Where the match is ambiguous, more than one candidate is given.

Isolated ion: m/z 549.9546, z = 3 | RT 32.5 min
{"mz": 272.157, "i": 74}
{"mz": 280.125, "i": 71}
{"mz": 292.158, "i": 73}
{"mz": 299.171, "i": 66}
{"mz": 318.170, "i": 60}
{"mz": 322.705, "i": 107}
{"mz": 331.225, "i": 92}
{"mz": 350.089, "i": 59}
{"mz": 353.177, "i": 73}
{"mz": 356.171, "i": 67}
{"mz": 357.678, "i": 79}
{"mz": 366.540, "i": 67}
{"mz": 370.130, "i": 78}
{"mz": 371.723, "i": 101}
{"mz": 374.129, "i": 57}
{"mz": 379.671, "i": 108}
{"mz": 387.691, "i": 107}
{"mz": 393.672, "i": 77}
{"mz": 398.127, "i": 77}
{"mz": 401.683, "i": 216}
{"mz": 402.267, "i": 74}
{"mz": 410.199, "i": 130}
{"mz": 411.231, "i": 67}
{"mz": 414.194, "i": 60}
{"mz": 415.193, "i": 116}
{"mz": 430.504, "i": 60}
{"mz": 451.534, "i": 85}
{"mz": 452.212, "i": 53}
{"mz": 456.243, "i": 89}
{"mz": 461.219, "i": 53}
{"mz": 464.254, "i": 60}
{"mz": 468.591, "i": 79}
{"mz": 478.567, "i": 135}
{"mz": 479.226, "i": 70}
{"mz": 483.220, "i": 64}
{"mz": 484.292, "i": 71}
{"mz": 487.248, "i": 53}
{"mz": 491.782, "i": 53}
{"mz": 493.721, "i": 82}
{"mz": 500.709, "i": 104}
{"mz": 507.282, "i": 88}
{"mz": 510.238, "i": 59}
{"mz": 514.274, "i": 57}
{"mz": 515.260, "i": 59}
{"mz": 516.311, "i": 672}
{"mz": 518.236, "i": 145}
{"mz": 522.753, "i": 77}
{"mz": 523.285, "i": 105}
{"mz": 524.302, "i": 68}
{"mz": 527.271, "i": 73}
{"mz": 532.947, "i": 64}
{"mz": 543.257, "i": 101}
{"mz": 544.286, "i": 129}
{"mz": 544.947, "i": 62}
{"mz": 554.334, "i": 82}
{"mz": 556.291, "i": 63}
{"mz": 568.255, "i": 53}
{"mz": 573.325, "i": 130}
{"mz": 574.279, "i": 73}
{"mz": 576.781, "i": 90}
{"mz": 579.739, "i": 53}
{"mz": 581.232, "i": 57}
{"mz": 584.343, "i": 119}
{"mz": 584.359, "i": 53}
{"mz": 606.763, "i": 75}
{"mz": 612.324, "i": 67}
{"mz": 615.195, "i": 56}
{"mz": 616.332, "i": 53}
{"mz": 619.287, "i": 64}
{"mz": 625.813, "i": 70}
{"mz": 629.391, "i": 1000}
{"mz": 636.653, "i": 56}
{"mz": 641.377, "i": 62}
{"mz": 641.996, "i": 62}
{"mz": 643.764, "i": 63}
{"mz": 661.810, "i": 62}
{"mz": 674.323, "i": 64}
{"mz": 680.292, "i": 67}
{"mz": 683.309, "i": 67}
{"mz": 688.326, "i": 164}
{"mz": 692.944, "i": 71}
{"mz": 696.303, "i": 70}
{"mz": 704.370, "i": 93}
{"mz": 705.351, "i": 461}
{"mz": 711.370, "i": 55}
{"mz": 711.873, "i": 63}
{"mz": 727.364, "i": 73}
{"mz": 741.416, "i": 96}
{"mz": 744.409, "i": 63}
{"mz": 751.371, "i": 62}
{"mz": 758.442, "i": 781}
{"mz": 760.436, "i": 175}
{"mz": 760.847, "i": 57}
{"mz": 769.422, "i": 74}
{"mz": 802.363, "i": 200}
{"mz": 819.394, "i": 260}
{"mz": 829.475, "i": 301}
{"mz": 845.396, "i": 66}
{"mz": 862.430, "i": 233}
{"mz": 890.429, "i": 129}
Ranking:
1) YKLGENNAELNALAK 0.99
Chemical formula: C72H118N20O24 | Calculated mass: 1646.8628 Da | Error: -12.6 ppm | Explained intensity: 47% | Bond coverage: 8 of 14 | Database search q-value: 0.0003 | Source protein: Carboxypeptidase B (CPB1, P15086) | Order not fixed by the main ion series: Y1-K2, L3-N6, A12-A14
Peak identities: y4 (402.267) | y5 (516.311) | y6 (629.391) | y7 (758.442) | y8 (829.475) | b2 (292.158) | b6 (705.351) | b6++ (353.177) | b7 (819.394) | b7++ (410.199) | b8 (890.429) | b9++ (510.238) | b14++ (751.371) | y7-NH3 (741.416) | b5-NH3 (574.279) | b6-NH3 (688.326) | b7-NH3 (802.363) | b7-NH3++ (401.683) | a8 (862.430) | p-NH3+++ (544.286) | int. LNA (299.171) | int. LGEN (414.194)

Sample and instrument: enzyme=trypsin.